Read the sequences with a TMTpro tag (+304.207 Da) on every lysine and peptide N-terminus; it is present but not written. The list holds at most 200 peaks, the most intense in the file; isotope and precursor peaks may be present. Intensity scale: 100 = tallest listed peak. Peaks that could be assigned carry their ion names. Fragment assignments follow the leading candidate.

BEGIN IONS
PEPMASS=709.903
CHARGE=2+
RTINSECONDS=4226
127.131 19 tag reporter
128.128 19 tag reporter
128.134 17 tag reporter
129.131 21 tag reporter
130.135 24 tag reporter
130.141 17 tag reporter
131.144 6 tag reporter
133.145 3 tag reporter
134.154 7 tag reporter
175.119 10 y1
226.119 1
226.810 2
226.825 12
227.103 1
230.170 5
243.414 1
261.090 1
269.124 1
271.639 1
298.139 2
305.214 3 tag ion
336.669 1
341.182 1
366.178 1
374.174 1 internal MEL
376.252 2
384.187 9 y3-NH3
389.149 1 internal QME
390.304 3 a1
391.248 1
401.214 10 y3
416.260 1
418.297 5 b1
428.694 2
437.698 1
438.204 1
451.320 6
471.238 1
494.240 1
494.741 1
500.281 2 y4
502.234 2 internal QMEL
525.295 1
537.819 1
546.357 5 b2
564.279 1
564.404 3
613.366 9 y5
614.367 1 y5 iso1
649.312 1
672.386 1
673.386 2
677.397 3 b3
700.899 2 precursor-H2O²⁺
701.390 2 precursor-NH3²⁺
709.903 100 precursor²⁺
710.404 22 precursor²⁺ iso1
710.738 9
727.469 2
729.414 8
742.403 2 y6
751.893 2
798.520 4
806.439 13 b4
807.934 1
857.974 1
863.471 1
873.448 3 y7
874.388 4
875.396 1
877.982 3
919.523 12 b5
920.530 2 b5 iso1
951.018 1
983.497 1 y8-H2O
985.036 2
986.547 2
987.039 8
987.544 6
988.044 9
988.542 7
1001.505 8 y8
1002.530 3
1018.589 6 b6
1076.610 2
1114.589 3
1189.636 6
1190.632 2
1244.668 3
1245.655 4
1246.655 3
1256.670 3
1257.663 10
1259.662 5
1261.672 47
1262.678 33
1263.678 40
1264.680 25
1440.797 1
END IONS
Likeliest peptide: LQMELVPER
Match confidence: 99%
Formula: C56[13C]7H108N14[15N]2O18S
Explained intensity: 54%
Probable second peptide in the scan: APAEPQRYDAVLVAIGR (3+), giving y4 416.260, b4 673.386, y8 798.520, y10 1076.610

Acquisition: The digestion used trypsin. Analysis was carried out on Orbitrap Fusion Lumos.